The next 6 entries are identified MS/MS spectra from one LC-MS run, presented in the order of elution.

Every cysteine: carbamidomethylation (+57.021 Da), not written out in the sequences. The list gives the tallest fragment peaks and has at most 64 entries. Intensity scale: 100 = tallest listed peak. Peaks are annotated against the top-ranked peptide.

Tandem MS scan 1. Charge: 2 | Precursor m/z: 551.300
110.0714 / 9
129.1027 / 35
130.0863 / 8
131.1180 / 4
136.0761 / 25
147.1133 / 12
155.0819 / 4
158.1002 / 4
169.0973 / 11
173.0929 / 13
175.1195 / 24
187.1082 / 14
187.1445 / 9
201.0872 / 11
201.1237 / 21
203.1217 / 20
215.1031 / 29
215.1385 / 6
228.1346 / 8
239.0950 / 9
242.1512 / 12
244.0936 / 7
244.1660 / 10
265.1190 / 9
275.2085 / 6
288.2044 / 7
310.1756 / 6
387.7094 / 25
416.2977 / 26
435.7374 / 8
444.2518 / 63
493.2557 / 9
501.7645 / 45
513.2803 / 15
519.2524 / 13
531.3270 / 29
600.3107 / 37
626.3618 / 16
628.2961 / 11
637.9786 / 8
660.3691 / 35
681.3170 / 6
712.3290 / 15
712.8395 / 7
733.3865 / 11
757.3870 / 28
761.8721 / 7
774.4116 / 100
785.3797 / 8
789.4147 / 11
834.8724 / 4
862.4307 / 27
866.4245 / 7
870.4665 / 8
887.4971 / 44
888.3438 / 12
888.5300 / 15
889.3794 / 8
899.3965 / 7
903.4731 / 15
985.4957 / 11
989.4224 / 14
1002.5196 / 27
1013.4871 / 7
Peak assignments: 175.12 y1; 288.20 y2; 416.30 y3; 531.33 y4; 660.37 y5; 774.41 y6; 387.71 y6²⁺; 887.50 y7; 444.25 y7²⁺; 1002.52 y8; 501.76 y8²⁺; 215.10 b2; 757.39 y6-NH3; 870.47 y7-NH3; 435.74 y7-NH3²⁺; 985.50 y8-NH3; 493.26 y8-NH3²⁺; 310.18 b3-H2O; 187.11 a2; 228.13 int IN; 244.09 int NE
Candidate: VDINEDKLR
Posterior probability: 99%
Source protein: Small RNA 2'-O-methyltransferase (HENMT1, Q5T8I9)
Precursor neutral mass: 1100.585 Da

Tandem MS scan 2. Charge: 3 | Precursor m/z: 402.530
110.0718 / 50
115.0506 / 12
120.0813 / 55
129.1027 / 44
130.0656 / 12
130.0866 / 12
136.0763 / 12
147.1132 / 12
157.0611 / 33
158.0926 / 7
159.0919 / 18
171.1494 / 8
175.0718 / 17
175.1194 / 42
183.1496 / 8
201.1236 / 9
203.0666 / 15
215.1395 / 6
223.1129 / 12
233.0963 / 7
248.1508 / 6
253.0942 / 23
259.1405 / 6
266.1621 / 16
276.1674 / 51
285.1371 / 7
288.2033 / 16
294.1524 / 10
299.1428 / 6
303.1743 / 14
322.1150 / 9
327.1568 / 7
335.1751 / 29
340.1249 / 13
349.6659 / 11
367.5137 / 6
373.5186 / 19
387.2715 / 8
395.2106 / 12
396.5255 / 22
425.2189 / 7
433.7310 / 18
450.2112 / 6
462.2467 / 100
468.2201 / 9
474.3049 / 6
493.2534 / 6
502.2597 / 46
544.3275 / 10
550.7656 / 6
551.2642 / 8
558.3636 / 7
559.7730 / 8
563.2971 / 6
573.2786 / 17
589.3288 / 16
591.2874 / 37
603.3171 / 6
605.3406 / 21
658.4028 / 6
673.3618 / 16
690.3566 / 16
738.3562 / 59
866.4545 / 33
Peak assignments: 175.12 y1; 276.17 y2; 462.25 y3; 591.29 y4; 738.36 y5; 866.45 y6; 433.73 y6²⁺; 502.26 y7²⁺; 335.18 y7³⁺; 559.77 y8²⁺; 373.52 y8³⁺; 203.07 b2; 340.12 b3; 468.22 b4; 158.09 y1-NH3; 259.14 y2-NH3; 223.11 y3-NH3²⁺; 573.28 y4-H2O; 425.22 y6-NH3²⁺; 493.25 y7-H2O²⁺; 550.77 y8-H2O²⁺; 551.26 y8-NH3²⁺; 322.12 b3-H2O; 450.21 b4-H2O; 299.14 b5-H2O²⁺; 175.07 a2; 396.53 precursor-H2O³⁺; 253.09 int DH; 266.16 int HK; 110.07 immonium H; 120.08 immonium F; 159.09 immonium W
Candidate: SDHKFEWTR
Posterior probability: 99%
Source protein: Small RNA 2'-O-methyltransferase (HENMT1, Q5T8I9)
Precursor neutral mass: 1204.568 Da

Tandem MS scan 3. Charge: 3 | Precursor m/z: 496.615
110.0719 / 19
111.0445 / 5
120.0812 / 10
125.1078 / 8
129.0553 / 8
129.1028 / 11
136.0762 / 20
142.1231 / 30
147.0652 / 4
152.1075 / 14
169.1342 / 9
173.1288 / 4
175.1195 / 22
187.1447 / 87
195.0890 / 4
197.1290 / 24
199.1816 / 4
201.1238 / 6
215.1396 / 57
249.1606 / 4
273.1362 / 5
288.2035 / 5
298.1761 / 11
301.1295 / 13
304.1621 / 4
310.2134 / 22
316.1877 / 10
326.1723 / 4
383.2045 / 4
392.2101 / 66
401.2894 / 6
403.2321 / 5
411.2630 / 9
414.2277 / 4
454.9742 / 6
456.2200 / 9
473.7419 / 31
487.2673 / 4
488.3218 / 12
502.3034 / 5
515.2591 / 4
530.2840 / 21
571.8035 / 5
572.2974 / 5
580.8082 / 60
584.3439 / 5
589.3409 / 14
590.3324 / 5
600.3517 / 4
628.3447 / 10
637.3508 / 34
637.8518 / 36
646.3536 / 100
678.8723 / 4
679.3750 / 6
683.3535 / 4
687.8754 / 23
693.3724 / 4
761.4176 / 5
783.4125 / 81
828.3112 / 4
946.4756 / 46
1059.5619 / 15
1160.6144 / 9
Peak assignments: 175.12 y1; 304.16 y2; 403.23 y3; 502.30 y4; 646.35 y6; 783.41 y7; 392.21 y7²⁺; 946.48 y8; 473.74 y8²⁺; 1059.56 y9; 530.28 y9²⁺; 1160.61 y10; 580.81 y10²⁺; 637.35 y11²⁺; 687.88 y12²⁺; 215.14 b2; 628.34 y6-H2O; 383.20 y7-H2O²⁺; 571.80 y10-H2O²⁺; 678.87 y12-H2O²⁺; 197.13 b2-H2O; 310.21 b3-H2O; 411.26 b4-H2O; 187.14 a2; 195.09 int HG; 273.14 int YH-CO; 298.18 int TIT-H2O; 301.13 int YH; 316.19 int TIT; 515.26 int TLYH; 110.07 immonium H; 136.08 immonium Y; 637.85 y11²⁺ iso1; 679.38 y12-H2O²⁺ iso1
Candidate: LTITLYHGSVVER
Posterior probability: 99%
Source protein: Small RNA 2'-O-methyltransferase (HENMT1, Q5T8I9)
Precursor neutral mass: 1486.823 Da

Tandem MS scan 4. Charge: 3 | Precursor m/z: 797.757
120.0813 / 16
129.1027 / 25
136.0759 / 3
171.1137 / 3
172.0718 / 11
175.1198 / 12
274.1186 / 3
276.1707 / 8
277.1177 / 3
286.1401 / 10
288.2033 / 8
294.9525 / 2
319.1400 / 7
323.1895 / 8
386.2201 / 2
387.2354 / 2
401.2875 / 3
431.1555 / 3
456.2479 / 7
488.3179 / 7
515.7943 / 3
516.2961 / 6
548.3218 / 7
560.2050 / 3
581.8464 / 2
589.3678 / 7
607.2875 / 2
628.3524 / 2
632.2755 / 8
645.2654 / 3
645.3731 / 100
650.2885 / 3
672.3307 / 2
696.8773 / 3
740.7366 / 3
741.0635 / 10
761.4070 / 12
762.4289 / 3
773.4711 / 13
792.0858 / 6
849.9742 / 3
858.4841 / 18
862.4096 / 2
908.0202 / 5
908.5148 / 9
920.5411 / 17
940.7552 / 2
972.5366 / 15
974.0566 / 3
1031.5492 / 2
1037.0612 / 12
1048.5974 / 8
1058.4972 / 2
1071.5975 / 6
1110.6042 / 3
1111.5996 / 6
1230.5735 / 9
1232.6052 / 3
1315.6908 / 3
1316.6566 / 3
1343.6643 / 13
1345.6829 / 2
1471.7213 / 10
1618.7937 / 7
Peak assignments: 175.12 y1; 548.32 y4; 645.37 y5; 323.19 y5²⁺; 773.47 y6; 387.24 y6²⁺; 920.54 y7; 1048.60 y8; 858.48 y14²⁺; 908.02 y15²⁺; 972.54 y16²⁺; 1037.06 y17²⁺; 1110.60 y18²⁺; 740.74 y18³⁺; 172.07 b2; 319.14 b3; 1058.50 b9; 1230.57 b11; 1343.66 b12; 672.33 b12²⁺; 1471.72 b13; 1618.79 b14; 628.35 y5-NH3; 516.30 y8-NH3²⁺; 849.97 y14-NH3²⁺; 431.16 b4-NH3; 560.21 b5-NH3; 607.29 b11-NH3²⁺; 792.09 precursor-NH3³⁺; 276.17 int FK; 277.12 int FE; 120.08 immonium F; 136.08 immonium Y; 908.51 y15²⁺ iso1
Candidate: GNFEEVPRETAIQFKPPLYR
Posterior probability: 99%
Source protein: Small RNA 2'-O-methyltransferase (HENMT1, Q5T8I9)
Precursor neutral mass: 2390.249 Da

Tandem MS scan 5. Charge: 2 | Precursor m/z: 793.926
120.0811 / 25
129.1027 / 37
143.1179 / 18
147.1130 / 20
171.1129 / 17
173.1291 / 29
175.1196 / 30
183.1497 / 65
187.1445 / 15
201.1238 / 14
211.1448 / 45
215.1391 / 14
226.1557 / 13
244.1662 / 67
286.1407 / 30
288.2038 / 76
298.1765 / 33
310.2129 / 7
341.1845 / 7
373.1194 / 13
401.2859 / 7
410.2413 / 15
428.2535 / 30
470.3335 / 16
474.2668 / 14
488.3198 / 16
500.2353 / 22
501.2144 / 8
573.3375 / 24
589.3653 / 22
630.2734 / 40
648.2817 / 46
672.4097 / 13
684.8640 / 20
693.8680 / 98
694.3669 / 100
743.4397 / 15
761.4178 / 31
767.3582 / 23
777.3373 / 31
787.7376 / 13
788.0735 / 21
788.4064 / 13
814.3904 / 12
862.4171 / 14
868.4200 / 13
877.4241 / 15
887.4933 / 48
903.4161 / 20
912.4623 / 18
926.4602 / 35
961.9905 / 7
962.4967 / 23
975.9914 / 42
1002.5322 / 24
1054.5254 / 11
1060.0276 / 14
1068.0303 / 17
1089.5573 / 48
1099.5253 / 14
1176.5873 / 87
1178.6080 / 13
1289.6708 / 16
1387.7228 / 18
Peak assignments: 175.12 y1; 288.20 y2; 474.27 y4; 573.34 y5; 672.41 y6; 743.44 y7; 887.49 y9; 1002.53 y10; 1089.56 y11; 1176.59 y12; 1289.67 y13; 693.87 y14²⁺; 201.12 b2; 298.18 b3; 684.86 y14-H2O²⁺; 173.13 a2; 286.14 int VAD; 500.24 int PLSSD; 694.37 y14²⁺ iso1
Candidate: SIPLSSDGSAVVADLR
Posterior probability: 99%
Source protein: Small RNA 2'-O-methyltransferase (HENMT1, Q5T8I9)
Precursor neutral mass: 1585.837 Da

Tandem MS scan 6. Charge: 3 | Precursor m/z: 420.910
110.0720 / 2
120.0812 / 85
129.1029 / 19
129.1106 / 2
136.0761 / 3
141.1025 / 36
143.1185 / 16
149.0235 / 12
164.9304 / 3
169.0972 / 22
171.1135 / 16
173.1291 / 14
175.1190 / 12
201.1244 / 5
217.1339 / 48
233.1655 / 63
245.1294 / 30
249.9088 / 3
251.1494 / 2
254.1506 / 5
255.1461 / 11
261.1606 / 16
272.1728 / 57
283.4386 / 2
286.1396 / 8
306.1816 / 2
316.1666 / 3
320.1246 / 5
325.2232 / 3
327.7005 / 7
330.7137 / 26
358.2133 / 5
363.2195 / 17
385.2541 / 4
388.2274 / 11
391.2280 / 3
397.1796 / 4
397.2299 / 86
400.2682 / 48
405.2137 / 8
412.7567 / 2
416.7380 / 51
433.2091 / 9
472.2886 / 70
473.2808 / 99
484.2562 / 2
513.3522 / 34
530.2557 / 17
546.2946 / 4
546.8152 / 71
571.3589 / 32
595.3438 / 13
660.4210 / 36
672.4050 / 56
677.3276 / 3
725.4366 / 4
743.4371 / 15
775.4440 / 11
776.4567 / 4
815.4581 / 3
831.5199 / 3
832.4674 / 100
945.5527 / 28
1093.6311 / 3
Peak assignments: 175.12 y1; 272.17 y2; 400.27 y3; 513.35 y4; 660.42 y5; 330.71 y5²⁺; 775.44 y6; 388.23 y6²⁺; 832.47 y7; 416.74 y7²⁺; 945.55 y8; 473.28 y8²⁺; 546.82 y9²⁺; 595.34 y10²⁺; 397.23 y10³⁺; 169.10 b2; 316.17 b3; 255.15 y2-NH3; 141.10 a2; 143.12 int LG-CO; 171.11 int LG; 217.13 int PF-CO; 233.17 int FL-CO; 245.13 int PF; 261.16 int FL; 286.14 int LGD; 320.12 int GDF; 358.21 int PFL; 433.21 int FLGD; 677.33 int PFLGDF; 120.08 immonium F
Candidate: APFLGDFLKPR
Posterior probability: 99%
Source protein: Small RNA 2'-O-methyltransferase (HENMT1, Q5T8I9)
Precursor neutral mass: 1259.708 Da

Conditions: The biological source of the sample is Homo sapiens. Fragmentation was done with HCD.